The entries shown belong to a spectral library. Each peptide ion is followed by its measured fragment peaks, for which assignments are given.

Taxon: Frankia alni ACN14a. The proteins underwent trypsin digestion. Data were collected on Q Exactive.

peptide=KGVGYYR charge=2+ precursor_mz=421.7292
70.066	2
72.082	6 <imm(V)>
84.081	100 <imm(K-NH3)>
85.065	3
86.097	2
101.108	5 <a1>
102.092	2
112.087	2 <imm(R-NH3)>
129.102	44
136.076	5 <imm(Y)>
141.102	3
158.092	4 <y1-NH3>
168.113	2 <b2-H2O>
169.097	9 <b2-NH3>
175.119	10 <y1>
183.149	2
186.124	4 <b2>
257.197	2 <a3>
267.182	3 <b3-H2O>
285.192	3 <b3>
321.156	6 <y2-NH3>
338.142	2
338.184	3 <y2>
349.186	1
404.209	2
412.726	1 <precursor-H2O^2>
413.217	15 <precursor-NH3^2>
501.244	3 <y3>
541.243	2 <y4-NH3>
558.267	21 <y4>
657.336	7 <y5>
714.358	22 <y6>
Assignment confidence: 0.99

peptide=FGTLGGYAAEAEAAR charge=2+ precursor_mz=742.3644
110.072	7
120.081	21 <imm(F)>
129.103	6
130.086	3
136.076	10 <imm(Y)>
143.118	2 <internal LG-CO>
147.113	4
149.045	2
155.082	2
157.134	8
158.092	3 <y1-NH3>
159.076	5 <internal GT>
167.056	5
169.134	6
171.113	5 <internal LG>
173.092	2 <internal AE-CO>
175.119	21 <y1>
177.102	4 <a2>
185.129	8
185.165	4
187.145	12 <internal TL-CO>
192.089	3
193.097	3
197.128	4 <internal TL-H2O>
201.087	5 <internal AE>
205.098	23 <b2>
213.159	3
215.139	5 <internal TL>
223.108	6
226.155	4
228.133	3 <internal LGG>
240.097	3
246.155	3 <y2>
254.151	7
256.165	3
260.140	8
261.122	4
262.119	6
272.124	3 <internal AAE>
272.168	3
278.113	3 <internal GGY>
278.150	4 <a3>
288.135	31 <b3-H2O>
299.062	9
300.061	5
301.061	2
304.162	13
306.145	40 <b3>
311.135	2
317.194	11 <y3>
329.185	3 <internal GTLG>
345.154	3
347.202	3
349.149	3 <internal GGYA>
356.198	2
359.030	5
360.028	4
363.203	3
368.156	3
373.224	16
374.222	3
391.234	4
401.218	6 <b4-H2O>
420.187	3
425.180	4
430.246	3
446.237	6 <y4>
458.240	4 <b5-H2O>
472.733	4
515.262	4 <b6-H2O>
517.274	18 <y5>
537.254	3
575.278	4
607.311	2
619.886	2
646.319	14 <y6>
650.331	3
651.318	4
662.313	14
678.325	3 <b7-H2O>
696.385	9
710.389	2
717.353	28 <y7>
761.378	5
788.390	42 <y8>
824.448	6
857.449	3
889.443	3
927.530	5
936.456	2
951.454	20 <y9>
971.513	5
1008.475	36 <y10>
1048.486	2
1065.497	100 <y11>
1099.571	3
1156.592	3
1178.580	12 <y12>
1336.644	2 <y14>
1337.661	3
Assignment confidence: 0.99